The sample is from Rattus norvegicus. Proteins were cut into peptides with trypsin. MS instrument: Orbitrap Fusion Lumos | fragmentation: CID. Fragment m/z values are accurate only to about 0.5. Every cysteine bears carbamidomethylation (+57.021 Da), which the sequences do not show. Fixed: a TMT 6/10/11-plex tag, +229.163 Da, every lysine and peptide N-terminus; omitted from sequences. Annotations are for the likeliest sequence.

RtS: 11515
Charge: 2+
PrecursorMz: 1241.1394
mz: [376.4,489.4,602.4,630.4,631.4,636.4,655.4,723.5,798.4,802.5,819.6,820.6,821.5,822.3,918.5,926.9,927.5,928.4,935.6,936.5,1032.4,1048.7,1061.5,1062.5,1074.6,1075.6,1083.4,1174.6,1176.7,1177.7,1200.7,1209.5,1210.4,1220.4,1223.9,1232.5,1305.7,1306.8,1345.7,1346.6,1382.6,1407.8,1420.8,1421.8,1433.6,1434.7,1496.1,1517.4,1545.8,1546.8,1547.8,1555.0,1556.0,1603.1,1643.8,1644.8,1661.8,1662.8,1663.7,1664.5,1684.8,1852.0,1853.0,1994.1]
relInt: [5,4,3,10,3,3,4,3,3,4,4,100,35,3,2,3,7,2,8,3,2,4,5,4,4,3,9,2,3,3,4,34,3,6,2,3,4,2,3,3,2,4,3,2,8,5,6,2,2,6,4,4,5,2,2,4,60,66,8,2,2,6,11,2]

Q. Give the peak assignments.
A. [(376.4, "y1"), (489.4, "y2"), (636.4, "y3"), (723.5, "y4"), (820.6, "y5"), (935.6, "y6"), (1048.7, "y7"), (1176.7, "y8"), (1407.8, "y10"), (1555.0, "y11"), (1852.0, "y14"), (1083.4, "y17²⁺"), (630.4, "b4"), (798.4, "b6"), (927.5, "b7"), (1074.6, "b8"), (1305.7, "b10"), (1433.6, "b11"), (1546.8, "b12"), (1661.8, "b13"), (802.5, "y5-H2O"), (918.5, "y6-NH3"), (1643.8, "b13-H2O"), (1644.8, "b13-NH3"), (602.4, "a4"), (631.4, "b4 M+1"), (821.5, "y5 M+1"), (928.4, "b7 M+1"), (936.5, "y6 M+1"), (1075.6, "b8 M+1"), (1306.8, "b10 M+1"), (1434.7, "b11 M+1"), (1547.8, "b12 M+1"), (1556.0, "y11 M+1"), (1662.8, "b13 M+1")]

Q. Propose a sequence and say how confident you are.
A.
#1 SPSEPAEFCAQLDPSFIK (99%)